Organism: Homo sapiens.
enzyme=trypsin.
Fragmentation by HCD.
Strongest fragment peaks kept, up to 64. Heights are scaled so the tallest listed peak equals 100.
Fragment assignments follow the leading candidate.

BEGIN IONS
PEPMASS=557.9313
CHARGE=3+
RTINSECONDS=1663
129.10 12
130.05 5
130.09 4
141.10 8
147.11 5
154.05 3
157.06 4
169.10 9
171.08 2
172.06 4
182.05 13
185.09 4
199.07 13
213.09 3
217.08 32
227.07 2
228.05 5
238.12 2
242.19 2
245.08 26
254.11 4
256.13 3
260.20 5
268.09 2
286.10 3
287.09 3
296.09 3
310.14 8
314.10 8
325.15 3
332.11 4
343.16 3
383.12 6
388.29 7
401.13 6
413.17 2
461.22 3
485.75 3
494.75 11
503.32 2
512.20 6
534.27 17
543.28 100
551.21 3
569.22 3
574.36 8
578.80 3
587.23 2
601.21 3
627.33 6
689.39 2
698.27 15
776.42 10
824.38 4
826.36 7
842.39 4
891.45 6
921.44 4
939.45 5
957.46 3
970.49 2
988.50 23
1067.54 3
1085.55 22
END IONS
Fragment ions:
m/z 129.10: y1-H2O
m/z 130.09: y1-NH3
m/z 141.10: internal PA-CO
m/z 147.11: y1
m/z 169.10: internal PA
m/z 185.09: internal SP
m/z 213.09: internal PD
m/z 217.08: a2
m/z 227.07: b2-H2O
m/z 228.05: b2-NH3
m/z 238.12: internal SPA-H2O
m/z 242.19: y2-H2O
m/z 245.08: b2
m/z 256.13: internal SPA
m/z 260.20: y2
m/z 310.14: internal PPD
m/z 314.10: b3-H2O
m/z 332.11: b3
m/z 343.16: internal SSPA
m/z 388.29: y3
m/z 401.13: b4-H2O
m/z 485.75: y9-H2O 2+
m/z 494.75: y9 2+
m/z 503.32: y4
m/z 512.20: internal PPDSD
m/z 534.27: y10-H2O 2+
m/z 543.28: y10 2+
m/z 569.22: b6-H2O
m/z 574.36: y5
m/z 578.80: y11 2+
m/z 587.23: b6
m/z 601.21: internal PDSDAD
m/z 627.33: y12 2+
m/z 689.39: y6
m/z 776.42: y7
m/z 891.45: y8
m/z 970.49: y9-H2O
m/z 988.50: y9
m/z 1067.54: y10-H2O
m/z 1085.55: y10
Matches:
  N[+0.9840]ESSPAPPDSDADKLK | 99%
Formula: C69H110N18O30 | Calculated monoisotopic mass: 1670.7635 Da | Explained intensity: 77% | Cleavages seen: 14 of 15 | Observed mass: 1670.772 Da | Order not fixed by the main ion series: N1-E2